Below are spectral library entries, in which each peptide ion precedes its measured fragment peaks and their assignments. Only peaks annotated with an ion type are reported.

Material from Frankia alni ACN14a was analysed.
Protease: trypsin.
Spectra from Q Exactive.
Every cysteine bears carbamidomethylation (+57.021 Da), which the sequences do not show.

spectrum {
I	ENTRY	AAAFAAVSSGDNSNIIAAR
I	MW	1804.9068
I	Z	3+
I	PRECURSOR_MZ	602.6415
mass/charge|Abund|assignment
143.082|395|b2
175.119|549|y1
191.118|179|int AF-28
199.181|495|int II-28
214.119|372|b3
219.113|217|int AF
227.176|283|int II
246.156|161|y2
290.150|327|int AAF
317.194|601|y3
333.192|130|a4
361.186|235|b4
404.230|105|a5
430.278|1000|y4
432.222|236|b5
503.260|225|b6
543.362|373|y5
657.406|314|y6
744.440|243|y7
858.483|175|y8
1030.528|174|y10
1117.556|99|y11
1187.574|105|y12-17
1204.595|198|y12
}
Confidence: 0.99

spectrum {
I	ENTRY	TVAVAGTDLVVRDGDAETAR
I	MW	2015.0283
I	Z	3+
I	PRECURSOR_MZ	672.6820
mass/charge|Abund|assignment
143.118|127|int VA-28
171.113|100|int VA
173.128|918|a2
175.119|122|y1
201.123|488|b2
254.150|39|b3-18
272.160|373|b3
347.204|62|y3
371.228|48|b4
547.283|239|y5
651.343|241|y12^2+
708.857|52|y13^2+
719.334|95|y7
759.378|55|y14^2+
787.891|436|y15^2+
814.407|45|y16-18^2+
823.410|784|y16^2+
834.359|27|y8
872.944|298|y17^2+
899.462|38|y18-18^2+
908.463|1000|y18^2+
1072.497|54|y10-17
}
Confidence: 0.99

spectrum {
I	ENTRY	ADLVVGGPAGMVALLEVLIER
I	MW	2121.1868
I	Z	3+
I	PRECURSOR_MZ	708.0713
mass/charge|Abund|assignment
157.133|115|int AL-28
175.119|481|y1
185.128|95|int AL
185.165|157|int LV-28
187.071|112|b2
201.123|151|int DL-28
212.102|94|int GGP
213.160|127|int LV
215.138|98|int LE-28
229.118|128|int DL
243.133|177|int LE
272.160|112|a3
300.155|929|b3
304.162|203|y2
328.187|98|int DLV
371.231|209|a4
399.224|525|b4
417.245|553|y3
498.288|123|b5
530.330|521|y4
629.398|622|y5
758.440|1000|y6
871.526|815|y7
968.488|135|b11
984.609|466|y8
1055.645|701|y9
1138.597|154|b13
1154.715|367|y10
1285.761|112|y11
1342.778|214|y12
}
Confidence: 0.99